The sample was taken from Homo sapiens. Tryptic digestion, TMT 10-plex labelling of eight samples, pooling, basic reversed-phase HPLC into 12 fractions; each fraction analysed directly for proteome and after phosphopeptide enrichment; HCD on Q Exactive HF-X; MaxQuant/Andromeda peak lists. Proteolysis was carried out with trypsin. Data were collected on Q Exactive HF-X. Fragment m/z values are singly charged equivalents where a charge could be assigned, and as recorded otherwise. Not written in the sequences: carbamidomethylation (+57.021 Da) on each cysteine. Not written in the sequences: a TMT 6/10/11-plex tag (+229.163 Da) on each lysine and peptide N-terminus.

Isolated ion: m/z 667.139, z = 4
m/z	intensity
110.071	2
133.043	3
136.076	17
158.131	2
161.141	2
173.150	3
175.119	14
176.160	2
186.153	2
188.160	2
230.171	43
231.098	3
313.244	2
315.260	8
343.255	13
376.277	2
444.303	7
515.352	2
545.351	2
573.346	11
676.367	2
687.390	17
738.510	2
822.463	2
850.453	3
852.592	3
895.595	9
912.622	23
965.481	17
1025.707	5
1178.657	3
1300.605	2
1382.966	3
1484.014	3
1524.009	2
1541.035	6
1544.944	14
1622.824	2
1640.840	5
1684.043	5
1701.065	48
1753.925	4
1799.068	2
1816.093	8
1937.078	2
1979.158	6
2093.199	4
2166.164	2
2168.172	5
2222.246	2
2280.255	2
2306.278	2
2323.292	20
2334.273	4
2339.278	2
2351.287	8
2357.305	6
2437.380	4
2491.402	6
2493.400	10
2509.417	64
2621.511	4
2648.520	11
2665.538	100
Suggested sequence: ITENYDCGTKLPGLLKR (high)
PTMs: only the fixed ones | Molecular formula: C110[13C]12H204N27[15N]3O33S | Calculated monoisotopic mass: 2664.5241 Da | Explained intensity: 71% | Cleavages seen: 12 of 16 | Source protein: ATP-binding cassette sub-family F member 3 (ABCF3, Q9NUQ8) | Location: 96-112 | Order not shown by the fragments: P12-K16
Labelled peaks: 175.119: y(1); 912.622: y(6); 1025.707: y(7); 1382.966: y(8); 1484.014: y(9); 1541.035: y(10); 1701.065: y(11); 1816.093: y(12); 1979.158: y(13); 2093.199: y(14); 2222.246: y(15); 2323.292: y(16); 343.255: b(1); 444.303: b(2); 573.346: b(3); 687.390: b(4); 850.453: b(5); 965.481: b(6); 1640.840: b(10); 1753.925: b(11); 515.352: y(2)-NH3; 895.595: y(6)-NH3; 1524.009: y(10)-NH3; 1684.043: y(11)-NH3; 1799.068: y(12)-NH3; 2306.278: y(16)-NH3; 1622.824: b(10)-H2O; 315.260: a(1); 545.351: a(3); 822.463: a(5); 2665.538: parent; 231.098: internal TE; 676.367: internal CGTK; 738.510: internal PGLLK; 133.043: Imm-C(cam); 136.076: Imm-Y; 230.171: cleaved tag